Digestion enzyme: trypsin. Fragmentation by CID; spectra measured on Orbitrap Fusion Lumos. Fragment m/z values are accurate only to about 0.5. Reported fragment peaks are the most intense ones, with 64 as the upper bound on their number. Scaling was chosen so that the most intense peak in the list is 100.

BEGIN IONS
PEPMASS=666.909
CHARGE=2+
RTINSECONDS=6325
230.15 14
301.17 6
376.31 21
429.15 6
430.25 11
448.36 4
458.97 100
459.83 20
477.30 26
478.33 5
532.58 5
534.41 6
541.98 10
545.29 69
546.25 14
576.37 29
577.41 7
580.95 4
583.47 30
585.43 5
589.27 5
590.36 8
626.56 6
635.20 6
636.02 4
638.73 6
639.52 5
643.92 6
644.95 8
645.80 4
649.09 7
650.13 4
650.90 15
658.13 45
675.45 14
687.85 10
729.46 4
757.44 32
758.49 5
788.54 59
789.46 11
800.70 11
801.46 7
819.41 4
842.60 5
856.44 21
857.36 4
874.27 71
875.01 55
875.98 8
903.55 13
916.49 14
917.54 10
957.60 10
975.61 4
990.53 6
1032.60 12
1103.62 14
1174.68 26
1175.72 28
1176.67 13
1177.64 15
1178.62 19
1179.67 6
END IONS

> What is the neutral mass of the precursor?
The value is 1331.803 Da, the product of (m/z − 1.00728) and 2.

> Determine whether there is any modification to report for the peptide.
Yes. Mods: a TMT 6/10/11-plex tag on the N-terminus and a TMT 6/10/11-plex tag on K8.

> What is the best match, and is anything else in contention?
[TMT6plex]-AEDLVVTK[TMT6plex]
Estimated probability: 0.99

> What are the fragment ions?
[(376.31, "y1"), (477.30, "y2"), (576.37, "y3"), (675.45, "y4"), (788.54, "y5"), (903.55, "y6"), (1032.60, "y7"), (301.17, "b1"), (430.25, "b2"), (545.29, "b3"), (757.44, "b5"), (856.44, "b6"), (957.60, "b7"), (729.46, "a5"), (658.13, "precursor-H2O++"), (478.33, "y2 13C"), (546.25, "b3 13C"), (577.41, "y3 13C"), (758.49, "b5 13C"), (789.46, "y5 13C"), (857.36, "b6 13C")]